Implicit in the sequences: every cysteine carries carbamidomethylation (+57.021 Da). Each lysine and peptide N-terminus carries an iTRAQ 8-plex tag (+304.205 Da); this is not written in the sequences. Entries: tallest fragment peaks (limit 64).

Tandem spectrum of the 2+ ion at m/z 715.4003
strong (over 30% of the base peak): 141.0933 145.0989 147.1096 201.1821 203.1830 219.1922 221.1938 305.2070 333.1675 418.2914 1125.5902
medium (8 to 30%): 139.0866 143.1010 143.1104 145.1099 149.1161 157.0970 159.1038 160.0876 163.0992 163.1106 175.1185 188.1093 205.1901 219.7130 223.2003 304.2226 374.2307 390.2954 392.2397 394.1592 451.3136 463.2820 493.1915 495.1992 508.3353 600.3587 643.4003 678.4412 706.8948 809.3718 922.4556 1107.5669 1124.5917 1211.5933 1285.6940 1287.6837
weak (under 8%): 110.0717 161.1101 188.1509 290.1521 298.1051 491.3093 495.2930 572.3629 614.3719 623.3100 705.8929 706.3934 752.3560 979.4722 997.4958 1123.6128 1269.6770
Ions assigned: 451.3136 [y1]; 508.3353 [y2]; 678.4412 [y4]; 392.2397 [b1]; 463.2820 [b2]; 623.3100 [b3]; 752.3560 [b4]; 809.3718 [b5]; 922.4556 [b6]; 979.4722 [b7]; 491.3093 [y2-NH3]; 706.3934 [precursor-H2O²⁺]; 706.8948 [precursor-NH3²⁺]
Suggested sequence: SACEGIGK
Reliability: fairly high
Mods: only the fixed ones
Matched intensity: 13%
Protein match: Cofilin/actin-depolymerizing factor (C7M84_014722, A0A3R7Q305)
Position in protein: 116-123
Organism: Penaeus vannamei
Precursor neutral mass: 1428.786 Da
Residues the ladder does not order: none

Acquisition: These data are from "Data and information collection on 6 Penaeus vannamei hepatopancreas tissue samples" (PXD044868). Taxonomy: Penaeus vannamei. Conditions of this sample: material: hepatopancreas; treatment: white spot syndrome virus infection; time: 12 h post infection. Enzymatic digestion was performed using trypsin. Mass spectrometer: Q Exactive HF.